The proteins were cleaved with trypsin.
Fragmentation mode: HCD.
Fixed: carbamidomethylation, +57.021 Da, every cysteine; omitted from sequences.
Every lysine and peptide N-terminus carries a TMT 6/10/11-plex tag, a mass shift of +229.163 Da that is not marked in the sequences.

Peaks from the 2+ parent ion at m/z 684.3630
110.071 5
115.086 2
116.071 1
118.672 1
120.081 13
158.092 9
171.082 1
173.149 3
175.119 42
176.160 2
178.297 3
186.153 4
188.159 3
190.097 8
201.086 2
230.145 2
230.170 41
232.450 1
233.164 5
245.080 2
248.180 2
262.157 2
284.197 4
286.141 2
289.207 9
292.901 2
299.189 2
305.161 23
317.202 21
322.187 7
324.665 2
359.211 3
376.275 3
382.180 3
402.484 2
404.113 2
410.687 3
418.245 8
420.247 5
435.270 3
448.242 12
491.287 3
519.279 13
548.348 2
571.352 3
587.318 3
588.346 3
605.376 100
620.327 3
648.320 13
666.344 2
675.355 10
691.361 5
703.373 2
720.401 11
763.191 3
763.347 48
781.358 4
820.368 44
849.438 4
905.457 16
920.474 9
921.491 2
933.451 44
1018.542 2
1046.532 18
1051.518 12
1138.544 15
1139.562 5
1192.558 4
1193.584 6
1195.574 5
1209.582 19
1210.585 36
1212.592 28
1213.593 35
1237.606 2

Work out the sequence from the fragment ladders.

The precursor's neutral mass is 1366.711 Da, given m/z 684.3630 and charge 2+.

y series, C-terminal end first, starting from the mass of water plus a proton (19.018):
y1 175.119: +156.101 = R
y2 322.187: +147.068 = F
y3 435.270: +113.083 = L/I
y4 548.348: +113.078 = L/I
y5 605.376: +57.028 = G
y6 720.401: +115.025 = D
y7 849.438: +129.037 = E
y8 920.474: +71.036 = A
y9 1051.518: +131.044 = M
Step from the last y ion to MH+: 316.20 = S with the terminal +229.16

The b series is read from the N-terminus and starts from a proton (1.007):
b1 317.202: +316.195 = S with the terminal +229.16
b2 448.242: +131.040 = M
b3 519.279: +71.037 = A
b4 648.320: +129.041 = E
b5 763.347: +115.027 = D
b6 820.368: +57.021 = G
b7 933.451: +113.083 = L/I
b8 1046.532: +113.081 = L/I
Last b ion to whole peptide (MH+, less water): 303.18 = a gap, perhaps F + R

The spectrum is assigned to SMAEDGLLFR, calculated mass 1366.712 Da. The mass differences alone cannot distinguish L from I.

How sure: 0.99
Labelled peaks: 120.081 [imm(F)]; 158.092 [y1-NH3]; 175.119 [y1]; 201.086 [internal AE]; 230.170 [cleaved tag]; 284.197 [internal GLL]; 289.207 [a1]; 305.161 [y2-NH3]; 317.202 [b1]; 322.187 [y2]; 418.245 [y3-NH3]; 420.247 [a2]; 435.270 [y3]; 448.242 [b2]; 491.287 [a3]; 519.279 [b3]; 548.348 [y4]; 588.346 [y5-NH3]; 605.376 [y5]; 620.327 [a4]; 648.320 [b4]; 675.355 [precursor-H2O^2+]; 703.373 [y6-NH3]; 720.401 [y6]; 763.347 [b5]; 820.368 [b6]; 849.438 [y7]; 905.457 [a7]; 920.474 [y8]; 933.451 [b7]; 1018.542 [a8]; 1046.532 [b8]; 1051.518 [y9]